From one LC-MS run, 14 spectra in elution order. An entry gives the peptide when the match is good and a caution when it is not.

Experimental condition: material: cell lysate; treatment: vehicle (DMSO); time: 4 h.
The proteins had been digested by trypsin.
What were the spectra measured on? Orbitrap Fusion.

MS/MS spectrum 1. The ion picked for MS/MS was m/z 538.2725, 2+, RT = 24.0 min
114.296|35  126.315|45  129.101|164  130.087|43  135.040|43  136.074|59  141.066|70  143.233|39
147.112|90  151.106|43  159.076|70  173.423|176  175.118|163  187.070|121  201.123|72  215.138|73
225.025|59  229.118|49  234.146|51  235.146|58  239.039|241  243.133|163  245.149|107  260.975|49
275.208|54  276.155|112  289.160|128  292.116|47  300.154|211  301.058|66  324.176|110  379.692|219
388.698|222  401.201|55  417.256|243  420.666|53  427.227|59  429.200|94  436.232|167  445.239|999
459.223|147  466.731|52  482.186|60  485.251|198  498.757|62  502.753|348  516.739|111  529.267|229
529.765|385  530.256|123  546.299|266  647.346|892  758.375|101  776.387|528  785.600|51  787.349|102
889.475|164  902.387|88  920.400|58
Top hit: ADLETEKNR
Confidence: almost certain, 99%
Alternative assignments: n/a
Matched intensity: 64% | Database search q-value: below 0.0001 | Precursor neutral mass: 1074.530 Da
Peaks accounted for: [(445.239, "y7^2"), (647.346, "y5"), (776.387, "y6"), (502.753, "y8^2"), (546.299, "y4"), (417.256, "y3"), (529.267, "precursor-H2O^2"), (388.698, "y6^2"), (379.692, "y6-H2O^2"), (300.154, "b3"), (436.232, "y7-H2O^2"), (889.475, "y7"), (175.118, "y1"), (243.133, "internal LE"), (289.160, "y2"), (187.070, "b2"), (324.176, "y5^2"), (758.375, "y6-H2O"), (429.200, "b4"), (215.138, "internal LE-CO"), (201.123, "internal DL-CO"), (159.076, "a2"), (401.201, "a4"), (229.118, "internal DL")]

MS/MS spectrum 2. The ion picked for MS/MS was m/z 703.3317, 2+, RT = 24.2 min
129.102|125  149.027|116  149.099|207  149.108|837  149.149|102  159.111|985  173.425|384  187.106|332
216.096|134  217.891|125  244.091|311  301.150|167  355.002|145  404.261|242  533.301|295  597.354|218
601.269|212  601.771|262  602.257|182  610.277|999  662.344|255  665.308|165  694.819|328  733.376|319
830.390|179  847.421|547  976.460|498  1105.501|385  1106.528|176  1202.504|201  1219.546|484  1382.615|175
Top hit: SVNEENAEETRK
Confidence: almost certain, 99%
Alternative assignments: n/a
Matched intensity: 72% | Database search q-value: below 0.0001 | Precursor neutral mass: 1404.649 Da
Peaks accounted for: [(610.277, "y10^2"), (159.111, "a2"), (847.421, "y7"), (976.460, "y8"), (1219.546, "y10"), (1105.501, "y9"), (187.106, "b2"), (694.819, "precursor-NH3^2"), (733.376, "y6"), (244.091, "internal NE"), (533.301, "y4"), (601.771, "y10-NH3^2"), (662.344, "y5"), (404.261, "y3"), (601.269, "y10-H2O^2"), (1202.504, "y10-NH3"), (830.390, "y7-NH3"), (301.150, "b3"), (216.096, "internal NE-CO"), (129.102, "y1-H2O")]

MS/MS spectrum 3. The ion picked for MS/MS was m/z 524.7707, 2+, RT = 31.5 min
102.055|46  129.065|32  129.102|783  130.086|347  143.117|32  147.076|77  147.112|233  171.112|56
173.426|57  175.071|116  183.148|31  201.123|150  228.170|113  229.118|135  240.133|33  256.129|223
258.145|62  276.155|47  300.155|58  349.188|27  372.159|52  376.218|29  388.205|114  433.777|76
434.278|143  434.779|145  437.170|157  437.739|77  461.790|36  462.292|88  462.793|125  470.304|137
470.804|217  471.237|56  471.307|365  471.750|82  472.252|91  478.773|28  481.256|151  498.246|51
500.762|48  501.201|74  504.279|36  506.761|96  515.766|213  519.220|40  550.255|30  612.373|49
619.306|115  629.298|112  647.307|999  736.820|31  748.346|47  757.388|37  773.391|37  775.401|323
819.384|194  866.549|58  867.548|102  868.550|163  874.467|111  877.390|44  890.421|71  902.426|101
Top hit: SSVKPIC[+58.0055]EK
Confidence: highly likely, 90%
Alternative assignments: n/a
Precursor neutral mass: 1047.527 Da
Peaks accounted for: [(647.307, "y5"), (129.102, "y1-H2O"), (130.086, "y1-NH3"), (775.401, "y6"), (147.112, "y1"), (256.129, "b3-H2O"), (515.766, "precursor-H2O^2"), (437.170, "y3"), (481.256, "y8^2"), (175.071, "b2"), (388.205, "y6^2"), (228.170, "internal VK"), (629.298, "y5-H2O"), (874.467, "y7"), (902.426, "b8"), (472.252, "y8-H2O^2"), (147.076, "a2"), (437.739, "y7^2"), (501.201, "internal PIC[+58.0055]E"), (258.145, "y2-H2O"), (372.159, "internal PIC[+58.0055]"), (612.373, "b6"), (276.155, "y2"), (102.055, "immonium E"), (773.391, "b7"), (757.388, "y6-H2O"), (550.255, "y4")]

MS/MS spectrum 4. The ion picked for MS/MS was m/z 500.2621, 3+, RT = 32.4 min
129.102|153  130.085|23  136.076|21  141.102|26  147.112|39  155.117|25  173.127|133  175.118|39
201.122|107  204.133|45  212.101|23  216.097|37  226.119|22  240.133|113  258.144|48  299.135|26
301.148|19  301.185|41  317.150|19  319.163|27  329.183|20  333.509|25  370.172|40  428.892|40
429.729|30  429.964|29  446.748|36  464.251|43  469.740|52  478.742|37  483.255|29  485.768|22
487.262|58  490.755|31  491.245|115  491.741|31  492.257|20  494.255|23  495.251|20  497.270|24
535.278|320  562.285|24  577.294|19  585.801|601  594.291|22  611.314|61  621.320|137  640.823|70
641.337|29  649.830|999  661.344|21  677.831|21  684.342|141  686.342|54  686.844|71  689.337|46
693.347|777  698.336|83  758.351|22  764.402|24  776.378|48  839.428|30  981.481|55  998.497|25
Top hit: LSGATAPGSGGRPAGSR
Confidence: almost certain, 99%
Alternative assignments: n/a
Matched intensity: 74% | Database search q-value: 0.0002 | Precursor neutral mass: 1497.764 Da
Peaks accounted for: [(649.830, "y15^2"), (693.347, "y16^2"), (585.801, "y13^2"), (535.278, "y12^2"), (684.342, "y16-H2O^2"), (621.320, "y14^2"), (173.127, "a2"), (491.245, "y11-NH3^2"), (240.133, "b3-H2O"), (201.122, "b2"), (640.823, "y15-H2O^2"), (487.262, "y5"), (981.481, "y11-NH3"), (258.144, "b3"), (301.185, "a4"), (175.118, "y1"), (216.097, "internal SGA"), (490.755, "y11-H2O^2"), (483.255, "b6-H2O"), (299.135, "internal PGSG"), (494.255, "precursor-H2O^3"), (226.119, "internal APG"), (329.183, "b4"), (577.294, "y13-NH3^2"), (301.148, "internal GATA")]

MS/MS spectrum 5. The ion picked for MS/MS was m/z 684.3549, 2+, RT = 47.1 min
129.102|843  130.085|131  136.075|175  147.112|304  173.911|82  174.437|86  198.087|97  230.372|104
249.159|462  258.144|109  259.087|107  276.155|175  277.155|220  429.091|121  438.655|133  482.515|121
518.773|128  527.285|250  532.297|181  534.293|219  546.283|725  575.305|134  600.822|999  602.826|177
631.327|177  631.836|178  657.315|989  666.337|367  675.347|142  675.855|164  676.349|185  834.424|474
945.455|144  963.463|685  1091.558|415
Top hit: YLKEGTTGLEEK
Confidence: almost certain, 99%
Alternative assignments: n/a
Matched intensity: 57% | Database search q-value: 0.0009 | Precursor neutral mass: 1366.695 Da
Peaks accounted for: [(129.102, "y1-H2O"), (546.283, "y10^2"), (963.463, "y9"), (834.424, "y8"), (249.159, "a2"), (1091.558, "y10"), (147.112, "y1"), (277.155, "b2"), (534.293, "b4"), (676.349, "y6"), (602.826, "y11^2"), (136.075, "immonium Y"), (276.155, "y2"), (945.455, "y9-H2O"), (675.347, "precursor-H2O^2"), (575.305, "y5"), (130.085, "y1-NH3"), (258.144, "y2-H2O")]

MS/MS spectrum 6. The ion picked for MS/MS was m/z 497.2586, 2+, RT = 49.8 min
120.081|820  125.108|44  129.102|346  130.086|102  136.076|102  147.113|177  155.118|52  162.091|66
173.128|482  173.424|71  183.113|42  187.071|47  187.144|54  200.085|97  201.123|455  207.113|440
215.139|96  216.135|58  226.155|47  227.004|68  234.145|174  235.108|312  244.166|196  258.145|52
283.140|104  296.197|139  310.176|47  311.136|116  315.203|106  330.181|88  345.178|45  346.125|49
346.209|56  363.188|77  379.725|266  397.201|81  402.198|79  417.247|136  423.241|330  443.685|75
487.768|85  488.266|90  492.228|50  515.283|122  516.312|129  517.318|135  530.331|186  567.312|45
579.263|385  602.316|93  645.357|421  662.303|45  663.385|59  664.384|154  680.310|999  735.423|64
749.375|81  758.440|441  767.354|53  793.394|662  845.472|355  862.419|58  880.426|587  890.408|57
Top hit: LSITSEESK
Confidence: almost certain, 99%
Alternative assignments: n/a
Matched intensity: 43% | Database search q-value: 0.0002 | Precursor neutral mass: 992.503 Da
Peaks accounted for: [(680.310, "y6"), (793.394, "y7"), (880.426, "y8"), (173.128, "a2"), (201.123, "b2"), (579.263, "y5"), (129.102, "y1-H2O"), (147.113, "y1"), (234.145, "y2"), (296.197, "b3-H2O"), (130.086, "y1-NH3"), (397.201, "y7^2"), (363.188, "y3"), (216.135, "y2-H2O"), (862.419, "y8-H2O"), (492.228, "y4"), (346.125, "internal SEE"), (662.303, "y6-H2O"), (345.178, "y3-H2O"), (183.113, "b2-H2O")]
Probably mixed in: EGAAFVAAQK (2+), giving b2 187.071, y3 346.209, y4 417.247, y5 516.312, y6 663.385

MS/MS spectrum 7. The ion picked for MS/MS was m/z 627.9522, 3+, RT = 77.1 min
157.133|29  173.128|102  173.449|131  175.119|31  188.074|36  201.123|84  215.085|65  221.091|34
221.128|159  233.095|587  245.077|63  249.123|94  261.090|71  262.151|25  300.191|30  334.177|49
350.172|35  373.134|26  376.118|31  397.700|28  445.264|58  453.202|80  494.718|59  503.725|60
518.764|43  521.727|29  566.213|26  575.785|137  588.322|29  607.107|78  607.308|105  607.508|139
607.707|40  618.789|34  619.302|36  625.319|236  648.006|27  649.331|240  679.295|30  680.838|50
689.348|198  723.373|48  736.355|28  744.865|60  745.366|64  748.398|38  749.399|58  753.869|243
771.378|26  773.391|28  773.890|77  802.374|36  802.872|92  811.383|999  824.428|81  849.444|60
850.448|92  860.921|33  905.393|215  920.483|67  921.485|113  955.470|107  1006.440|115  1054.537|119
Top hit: C[+58.0055]VDEQVNLEAYDRNR
Confidence: highly likely, 90%
Alternative assignments: n/a
Precursor neutral mass: 1880.835 Da
Peaks accounted for: [(811.383, "y13^2"), (233.095, "a2"), (753.869, "y12^2"), (625.319, "y10^2"), (689.348, "y11^2"), (575.785, "y9^2"), (802.872, "y13-NH3^2"), (261.090, "b2"), (745.366, "y12-H2O^2 iso1"), (245.077, "internal DE"), (744.865, "y12-H2O^2"), (445.264, "y3"), (680.838, "y11-NH3^2"), (518.764, "y8^2"), (802.374, "y13-H2O^2"), (860.921, "y14^2"), (376.118, "b3"), (175.119, "y1"), (397.700, "y6^2"), (373.134, "internal DEQ")]

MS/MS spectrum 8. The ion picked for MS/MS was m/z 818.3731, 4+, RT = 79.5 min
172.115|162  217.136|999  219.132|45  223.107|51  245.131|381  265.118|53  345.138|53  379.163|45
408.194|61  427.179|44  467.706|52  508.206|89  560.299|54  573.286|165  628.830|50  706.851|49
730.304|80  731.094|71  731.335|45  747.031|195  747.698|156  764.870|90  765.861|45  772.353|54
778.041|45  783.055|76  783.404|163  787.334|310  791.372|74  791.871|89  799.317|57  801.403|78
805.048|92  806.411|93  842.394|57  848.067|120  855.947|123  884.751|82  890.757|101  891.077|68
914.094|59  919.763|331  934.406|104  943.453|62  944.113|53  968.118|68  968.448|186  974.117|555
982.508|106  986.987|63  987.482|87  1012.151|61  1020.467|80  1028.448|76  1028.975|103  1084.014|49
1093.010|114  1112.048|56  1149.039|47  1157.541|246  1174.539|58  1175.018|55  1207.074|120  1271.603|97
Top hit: [+42.0106]-MIYSQEVEEM[+15.9949]C[+58.0055]TVAQGVHHGAAPIPEEAK
Confidence: about even, 60%
Alternative assignments: [+42.0106]-M[+15.9949]IYSQEVEEMC[+58.0055]TVAQGVHHGAAPIPEEAK [less likely, 30%]
The peaks do not settle the modification site.
Precursor neutral mass: 3269.463 Da
Peaks accounted for under the best match: [(573.286, "y5"), (855.947, "y17^2"), (982.508, "y10"), (806.411, "y16^2"), (987.482, "y19^2 iso1"), (986.987, "y19^2"), (560.299, "y11^2"), (628.830, "y12^2")]

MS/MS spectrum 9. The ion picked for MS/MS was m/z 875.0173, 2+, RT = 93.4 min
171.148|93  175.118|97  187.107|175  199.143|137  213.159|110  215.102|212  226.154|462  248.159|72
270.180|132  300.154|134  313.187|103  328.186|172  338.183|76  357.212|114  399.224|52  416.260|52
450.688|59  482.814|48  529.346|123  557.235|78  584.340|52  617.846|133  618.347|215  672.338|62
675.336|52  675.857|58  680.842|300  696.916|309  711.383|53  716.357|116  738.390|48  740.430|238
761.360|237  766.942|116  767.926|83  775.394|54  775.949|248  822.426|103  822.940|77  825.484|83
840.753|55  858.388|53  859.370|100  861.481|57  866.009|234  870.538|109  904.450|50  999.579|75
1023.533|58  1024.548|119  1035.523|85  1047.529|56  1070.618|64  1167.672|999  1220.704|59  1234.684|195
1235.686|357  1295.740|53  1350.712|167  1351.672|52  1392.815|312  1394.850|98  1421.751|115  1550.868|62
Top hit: VVASPKPAEIVEIGAIR
Confidence: almost certain, 99%
Alternative assignments: n/a
Matched intensity: 52% | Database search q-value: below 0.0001 | Precursor neutral mass: 1748.020 Da
Peaks accounted for: [(1167.672, "y11"), (226.154, "internal PK"), (1392.815, "y13"), (696.916, "y13^2"), (775.949, "y15^2"), (740.430, "y14^2"), (866.009, "precursor-H2O^2"), (199.143, "b2"), (300.154, "internal EIG"), (270.180, "b3"), (529.346, "y5"), (766.942, "y15-H2O^2"), (357.212, "b4"), (213.159, "internal IV"), (870.538, "y8"), (313.187, "internal SPK"), (175.118, "y1"), (171.148, "a2"), (825.484, "y16^2"), (999.579, "y9"), (1070.618, "y10"), (1550.868, "y15"), (861.481, "b9-H2O"), (416.260, "y4"), (584.340, "y11^2"), (399.224, "internal VEIG")]

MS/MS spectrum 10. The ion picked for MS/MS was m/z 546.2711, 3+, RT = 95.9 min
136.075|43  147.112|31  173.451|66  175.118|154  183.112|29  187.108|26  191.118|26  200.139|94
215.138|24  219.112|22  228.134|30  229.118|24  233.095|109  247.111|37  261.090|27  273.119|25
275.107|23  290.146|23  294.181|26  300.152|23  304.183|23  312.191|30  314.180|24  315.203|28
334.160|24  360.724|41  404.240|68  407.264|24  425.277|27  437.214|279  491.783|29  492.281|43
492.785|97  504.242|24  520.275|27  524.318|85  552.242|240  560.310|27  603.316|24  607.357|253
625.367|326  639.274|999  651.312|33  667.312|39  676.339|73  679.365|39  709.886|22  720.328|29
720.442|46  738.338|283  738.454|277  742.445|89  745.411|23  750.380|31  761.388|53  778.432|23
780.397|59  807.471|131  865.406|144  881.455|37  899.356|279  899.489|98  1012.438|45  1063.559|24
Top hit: GGAKPLTIC[+58.0055]VSDFDR
Confidence: more likely than not, 65%
Alternative assignments: GGAKPLTLC[+58.0055]VSDFDR [less likely, 25%]
The I/L forms fit the peaks equally well.
Precursor neutral mass: 1635.791 Da
Peaks accounted for under the best match: [(639.274, "y5"), (625.367, "b7"), (738.338, "y6"), (437.214, "y3"), (899.356, "y7"), (738.454, "b8"), (607.357, "b7-H2O"), (552.242, "y4"), (175.118, "y1"), (233.095, "internal C[+58.0055]V-CO"), (200.139, "internal AK"), (524.318, "b6"), (720.442, "b8-H2O"), (1012.438, "y8"), (360.724, "b8-H2O^2"), (247.111, "internal IC[+58.0055]-CO"), (881.455, "b9-H2O"), (312.191, "internal PLT"), (720.328, "y6-H2O"), (261.090, "internal C[+58.0055]V"), (425.277, "internal PLTI"), (187.108, "internal VS"), (294.181, "internal PLT-H2O"), (273.119, "y2-NH3"), (314.180, "b4"), (215.138, "internal LT"), (290.146, "y2"), (304.183, "b7-H2O^2"), (275.107, "internal IC[+58.0055]"), (219.112, "y3^2")]

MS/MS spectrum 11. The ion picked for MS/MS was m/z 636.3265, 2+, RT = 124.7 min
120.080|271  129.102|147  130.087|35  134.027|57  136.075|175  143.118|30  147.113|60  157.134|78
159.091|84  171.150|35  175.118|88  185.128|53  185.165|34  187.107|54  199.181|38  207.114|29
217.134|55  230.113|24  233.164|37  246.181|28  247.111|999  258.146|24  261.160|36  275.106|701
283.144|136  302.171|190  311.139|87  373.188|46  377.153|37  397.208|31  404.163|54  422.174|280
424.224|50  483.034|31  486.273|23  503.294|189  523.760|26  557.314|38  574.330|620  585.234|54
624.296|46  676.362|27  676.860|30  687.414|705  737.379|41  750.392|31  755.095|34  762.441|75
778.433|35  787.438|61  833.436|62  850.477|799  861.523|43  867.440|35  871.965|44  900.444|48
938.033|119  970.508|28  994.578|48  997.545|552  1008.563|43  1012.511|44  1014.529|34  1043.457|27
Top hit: C[+58.0055]LFYLANTIR
Confidence: highly likely, 90%
Alternative assignments: n/a
Precursor neutral mass: 1270.638 Da
Peaks accounted for: [(247.111, "a2"), (850.477, "y7"), (687.414, "y6"), (275.106, "b2"), (574.330, "y5"), (997.545, "y8"), (422.174, "b3"), (120.080, "immonium F"), (503.294, "y4"), (136.075, "immonium Y"), (283.144, "internal FY-CO"), (175.118, "y1"), (311.139, "internal FY"), (157.134, "internal LA-CO"), (134.027, "a1"), (585.234, "b4"), (404.163, "b3-H2O"), (185.128, "internal LA"), (424.224, "internal LFY"), (233.164, "internal LF-CO"), (261.160, "internal LF")]

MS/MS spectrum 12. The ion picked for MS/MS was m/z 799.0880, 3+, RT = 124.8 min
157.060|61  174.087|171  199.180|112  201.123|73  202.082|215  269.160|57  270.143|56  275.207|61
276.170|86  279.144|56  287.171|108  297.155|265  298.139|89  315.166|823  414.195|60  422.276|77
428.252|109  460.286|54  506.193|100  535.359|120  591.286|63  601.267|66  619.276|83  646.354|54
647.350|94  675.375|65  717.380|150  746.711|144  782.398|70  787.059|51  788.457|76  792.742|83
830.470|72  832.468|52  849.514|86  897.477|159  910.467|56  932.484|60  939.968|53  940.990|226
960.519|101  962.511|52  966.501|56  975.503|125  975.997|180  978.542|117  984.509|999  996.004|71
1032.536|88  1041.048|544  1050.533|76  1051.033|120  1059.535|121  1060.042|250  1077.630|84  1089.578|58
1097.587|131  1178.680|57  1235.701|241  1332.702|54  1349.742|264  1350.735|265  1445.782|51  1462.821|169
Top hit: NSLISSGC[+58.0055]ILNGTVENSILFKK
Confidence: highly likely, 90%
Alternative assignments: n/a
Precursor neutral mass: 2394.242 Da
Peaks accounted for: [(984.509, "y18^2"), (315.166, "b3"), (1041.048, "y19^2"), (297.155, "b3-H2O"), (1350.735, "y12 iso1"), (1349.742, "y12"), (1235.701, "y11"), (940.990, "y17^2"), (202.082, "b2"), (975.997, "y18-NH3^2"), (174.087, "a2"), (1462.821, "y13"), (897.477, "y16^2"), (1097.587, "y20^2"), (975.503, "y18-H2O^2"), (535.359, "y4"), (428.252, "b4"), (287.171, "a3"), (298.139, "b3-NH3"), (1032.536, "y19-NH3^2"), (849.514, "y7"), (1077.630, "y9"), (422.276, "y3"), (788.457, "y14^2"), (201.123, "internal SL"), (675.375, "y12^2"), (275.207, "y2"), (932.484, "y17-NH3^2"), (1178.680, "y10"), (1332.702, "y12-NH3"), (1445.782, "y13-NH3")]
Probably mixed in: FKGALEQSVKDTEELAADLATR (3+), giving b2 276.170, y4 460.286, b6 646.354, y8 830.470, b9 960.519

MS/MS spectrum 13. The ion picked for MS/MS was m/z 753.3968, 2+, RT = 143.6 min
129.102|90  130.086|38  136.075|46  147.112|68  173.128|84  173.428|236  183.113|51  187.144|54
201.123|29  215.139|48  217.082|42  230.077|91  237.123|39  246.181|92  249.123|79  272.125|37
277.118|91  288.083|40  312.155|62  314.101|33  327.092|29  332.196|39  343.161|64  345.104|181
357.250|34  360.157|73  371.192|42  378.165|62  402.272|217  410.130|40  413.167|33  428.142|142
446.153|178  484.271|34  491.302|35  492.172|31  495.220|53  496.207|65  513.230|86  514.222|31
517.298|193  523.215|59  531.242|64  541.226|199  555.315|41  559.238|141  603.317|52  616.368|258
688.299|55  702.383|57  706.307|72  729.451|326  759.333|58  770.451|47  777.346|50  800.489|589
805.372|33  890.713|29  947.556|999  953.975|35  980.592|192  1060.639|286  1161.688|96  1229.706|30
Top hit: GGDDTLFALVDGVVK
Confidence: almost certain, 99%
Alternative assignments: n/a
Matched intensity: 71% | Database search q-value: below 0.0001 | Precursor neutral mass: 1504.779 Da
Peaks accounted for: [(947.556, "y9"), (800.489, "y8"), (729.451, "y7"), (1060.639, "y10"), (616.368, "y6"), (402.272, "y4"), (541.226, "b6-H2O"), (517.298, "y5"), (345.104, "b4"), (446.153, "b5"), (428.142, "b5-H2O"), (559.238, "b6"), (1161.688, "y11"), (246.181, "y2"), (230.077, "b3"), (129.102, "y1-H2O"), (706.307, "b7"), (147.112, "y1"), (531.242, "a6"), (759.333, "b8-H2O"), (688.299, "b7-H2O"), (187.144, "internal TL-CO"), (777.346, "b8"), (215.139, "internal TL"), (217.082, "internal DT"), (371.192, "internal VDGV"), (288.083, "internal GDD"), (332.196, "internal LFA"), (130.086, "y1-NH3"), (272.125, "internal VDG"), (327.092, "b4-H2O")]

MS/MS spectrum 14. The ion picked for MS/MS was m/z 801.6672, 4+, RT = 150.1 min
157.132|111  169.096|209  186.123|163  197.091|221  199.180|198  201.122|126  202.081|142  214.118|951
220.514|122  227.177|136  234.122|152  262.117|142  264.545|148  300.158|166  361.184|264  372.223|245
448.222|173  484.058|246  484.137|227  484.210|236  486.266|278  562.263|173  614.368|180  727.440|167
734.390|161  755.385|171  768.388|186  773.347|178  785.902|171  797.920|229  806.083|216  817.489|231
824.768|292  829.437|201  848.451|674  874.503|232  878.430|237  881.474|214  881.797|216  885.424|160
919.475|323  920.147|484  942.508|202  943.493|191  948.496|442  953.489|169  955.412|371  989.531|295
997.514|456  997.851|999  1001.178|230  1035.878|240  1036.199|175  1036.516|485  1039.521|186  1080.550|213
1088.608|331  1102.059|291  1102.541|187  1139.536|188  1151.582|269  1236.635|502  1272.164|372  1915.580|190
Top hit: VNFSNVAGLVEEKEELEEVVDFLKNPQK
Confidence: almost certain, 99%
Alternative assignments: n/a
Matched intensity: 53% | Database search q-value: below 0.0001 | Precursor neutral mass: 3202.640 Da
Peaks accounted for: [(997.851, "y26^3 iso1"), (214.118, "b2"), (848.451, "y22^3"), (1236.635, "y21^2"), (997.514, "y26^3"), (948.496, "y25^3"), (1272.164, "y22^2"), (1088.608, "y9"), (919.475, "y24^3"), (989.531, "y8"), (824.768, "y21^3"), (1102.059, "y18^2"), (486.266, "y4"), (1151.582, "y19^2"), (361.184, "b3"), (372.223, "y3"), (874.503, "y7"), (197.091, "b2-NH3"), (881.474, "y23^3"), (614.368, "y5"), (448.222, "b4"), (562.263, "b5"), (727.440, "y6"), (186.123, "a2"), (234.122, "internal NF-CO"), (262.117, "internal NF"), (202.081, "internal SN")]